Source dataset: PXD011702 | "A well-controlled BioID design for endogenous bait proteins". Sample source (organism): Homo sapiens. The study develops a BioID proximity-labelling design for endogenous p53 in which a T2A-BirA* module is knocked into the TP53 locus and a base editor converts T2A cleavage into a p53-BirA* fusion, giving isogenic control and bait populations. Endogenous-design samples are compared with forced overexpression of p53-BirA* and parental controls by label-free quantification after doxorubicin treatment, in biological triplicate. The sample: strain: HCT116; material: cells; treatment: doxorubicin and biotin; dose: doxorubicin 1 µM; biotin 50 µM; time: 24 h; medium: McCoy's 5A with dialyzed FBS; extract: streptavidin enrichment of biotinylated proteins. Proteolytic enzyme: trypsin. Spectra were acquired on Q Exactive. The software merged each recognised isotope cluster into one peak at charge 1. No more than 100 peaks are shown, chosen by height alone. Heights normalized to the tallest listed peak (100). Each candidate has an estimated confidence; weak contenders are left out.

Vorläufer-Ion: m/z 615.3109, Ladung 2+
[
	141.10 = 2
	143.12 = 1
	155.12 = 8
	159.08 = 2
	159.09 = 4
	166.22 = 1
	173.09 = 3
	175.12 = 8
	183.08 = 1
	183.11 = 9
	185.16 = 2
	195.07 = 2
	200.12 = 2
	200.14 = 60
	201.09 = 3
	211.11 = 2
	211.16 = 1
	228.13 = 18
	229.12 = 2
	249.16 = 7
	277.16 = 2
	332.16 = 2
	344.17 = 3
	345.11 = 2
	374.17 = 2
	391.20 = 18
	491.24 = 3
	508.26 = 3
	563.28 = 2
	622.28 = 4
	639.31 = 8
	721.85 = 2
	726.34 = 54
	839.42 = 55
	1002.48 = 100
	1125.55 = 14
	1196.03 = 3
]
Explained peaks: 175.12 -> y1 | 508.26 -> y3 | 639.31 -> y4 | 726.34 -> y5 | 839.42 -> y6 | 1002.48 -> y7 | 228.13 -> b2 | 391.20 -> b3 | 344.17 -> y2-NH3 | 491.24 -> y3-NH3 | 622.28 -> y4-NH3 | 211.11 -> b2-NH3 | 374.17 -> b3-NH3 | 200.14 -> a2 | 249.16 -> int LY-CO | 277.16 -> int LY | 159.09 -> immonium W
ID: NLYLSMFWR
ID confidence: 99%
Modifications: none
Theoretical neutral mass: 1228.6063 Da
Error: +0.8 ppm
Share of listed intensity explained: 84%
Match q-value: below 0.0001
From protein: Bifunctional ligase/repressor BirA (birA, P06709)
Neutral mass: 1228.607 Da
Residues whose order the peaks leave open: N1-L2, F7-W8